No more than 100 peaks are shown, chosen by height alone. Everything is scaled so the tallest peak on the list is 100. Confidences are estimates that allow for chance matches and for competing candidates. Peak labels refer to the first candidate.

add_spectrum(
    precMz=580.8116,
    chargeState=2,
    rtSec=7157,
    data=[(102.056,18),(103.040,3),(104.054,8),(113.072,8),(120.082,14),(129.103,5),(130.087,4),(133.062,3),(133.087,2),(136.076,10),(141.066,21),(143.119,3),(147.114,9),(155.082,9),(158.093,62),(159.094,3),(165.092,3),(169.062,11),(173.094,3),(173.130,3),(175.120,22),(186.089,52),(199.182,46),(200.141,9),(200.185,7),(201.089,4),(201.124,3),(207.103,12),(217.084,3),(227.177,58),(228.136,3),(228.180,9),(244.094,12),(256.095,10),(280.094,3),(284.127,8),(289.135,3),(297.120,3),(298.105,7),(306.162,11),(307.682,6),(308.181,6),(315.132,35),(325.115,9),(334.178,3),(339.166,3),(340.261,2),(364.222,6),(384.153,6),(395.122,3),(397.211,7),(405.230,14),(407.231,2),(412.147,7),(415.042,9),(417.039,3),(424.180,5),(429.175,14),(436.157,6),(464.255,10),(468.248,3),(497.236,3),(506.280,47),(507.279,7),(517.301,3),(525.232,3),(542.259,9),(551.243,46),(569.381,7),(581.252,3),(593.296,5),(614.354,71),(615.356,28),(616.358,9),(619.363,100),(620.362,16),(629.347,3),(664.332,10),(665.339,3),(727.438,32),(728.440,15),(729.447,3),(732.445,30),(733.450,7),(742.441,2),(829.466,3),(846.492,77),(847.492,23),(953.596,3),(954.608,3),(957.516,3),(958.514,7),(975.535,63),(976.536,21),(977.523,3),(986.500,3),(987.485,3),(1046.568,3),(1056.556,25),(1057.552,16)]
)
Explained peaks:
| m/z | ion |
|---|---|
| 102.056 | immonium E |
| 104.054 | immonium M |
| 158.093 | a2 |
| 169.062 | b2-NH3 |
| 173.094 | internal-AE-CO |
| 173.130 | internal-TV-CO |
| 175.120 | y1 |
| 186.089 | b2 |
| 199.182 | internal-IL-CO |
| 200.141 | internal-NI-CO |
| 200.185 | internal-IL-CO M+1 |
| 201.089 | internal-AE |
| 201.124 | internal-TV |
| 227.177 | internal-IL |
| 228.136 | internal-NI |
| 228.180 | internal-IL M+1 |
| 244.094 | internal-EN |
| 289.135 | y2-NH3 |
| 297.120 | b3-H2O |
| 298.105 | b3-NH3 |
| 306.162 | y2 |
| 315.132 | b3 |
| 405.230 | y3 |
| 412.147 | b4-NH3 |
| 429.175 | b4 |
| 506.280 | y4 |
| 507.279 | y4 M+1 |
| 525.232 | b5-NH3 |
| 542.259 | b5 |
| 619.363 | y5 |
| 620.362 | y5 M+1 |
| 732.445 | y6 |
| 733.450 | y6 M+1 |
| 829.466 | y7-NH3 |
| 846.492 | y7 |
| 847.492 | y7 M+1 |
| 957.516 | y8-H2O |
| 958.514 | y8-NH3 |
| 975.535 | y8 |
| 976.536 | y8 M+1 |
| 986.500 | b9 |
| 1046.568 | y9 |
Candidates:
- NAENILTVMR (prob. 99%)
Modified residues: none
Chemical formula: C48H85N15O16S
Precursor error: +5.8 ppm
Share of listed intensity explained: 62%
Cleavages seen: 9 of 9
Observed mass: 1159.609 Da
Order taken from the database: none

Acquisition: Sample origin: Homo sapiens. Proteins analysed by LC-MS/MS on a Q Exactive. Recorded for this sample: method: Q Exactive, LC-MS/MS. Spectra were acquired by HCD fragmentation.